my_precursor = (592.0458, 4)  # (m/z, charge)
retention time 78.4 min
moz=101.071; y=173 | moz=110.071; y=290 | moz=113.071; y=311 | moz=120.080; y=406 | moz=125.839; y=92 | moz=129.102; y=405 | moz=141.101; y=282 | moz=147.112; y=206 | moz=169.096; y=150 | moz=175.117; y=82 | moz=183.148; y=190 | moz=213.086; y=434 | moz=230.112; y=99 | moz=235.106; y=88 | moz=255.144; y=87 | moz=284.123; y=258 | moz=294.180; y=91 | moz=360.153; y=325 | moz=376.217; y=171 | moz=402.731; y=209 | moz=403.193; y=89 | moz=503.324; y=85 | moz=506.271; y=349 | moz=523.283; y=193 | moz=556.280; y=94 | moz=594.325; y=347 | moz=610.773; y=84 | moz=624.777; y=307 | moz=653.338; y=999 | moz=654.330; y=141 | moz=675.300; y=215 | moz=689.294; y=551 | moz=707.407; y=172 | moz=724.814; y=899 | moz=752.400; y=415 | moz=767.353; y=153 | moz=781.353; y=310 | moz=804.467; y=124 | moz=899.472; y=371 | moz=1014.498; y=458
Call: KGETFSC[+71.0371]MVGHEALPLAFTQK 35%
Assigned peaks: 147.112 (y1); 376.217 (y3); 523.283 (y4); 594.325 (y5); 707.407 (y6); 804.467 (y7); 402.731 (y7++); 624.777 (b11++); 689.294 (b12++); 724.814 (b13++); 781.353 (b14++); 129.102 (y1-H2O); 169.096 (b2-NH3); 230.112 (TQ internal); 235.106 (FS internal); 101.071 (imm Q); 110.071 (imm H); 120.080 (imm F)

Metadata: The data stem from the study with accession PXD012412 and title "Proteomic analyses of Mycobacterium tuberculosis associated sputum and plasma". The study covers Mycobacterium tuberculosis and Homo sapiens. The sample: extract: FASP tryptic digest. The protein sample was treated with trypsin for digestion. These are HCD spectra acquired on Q Exactive.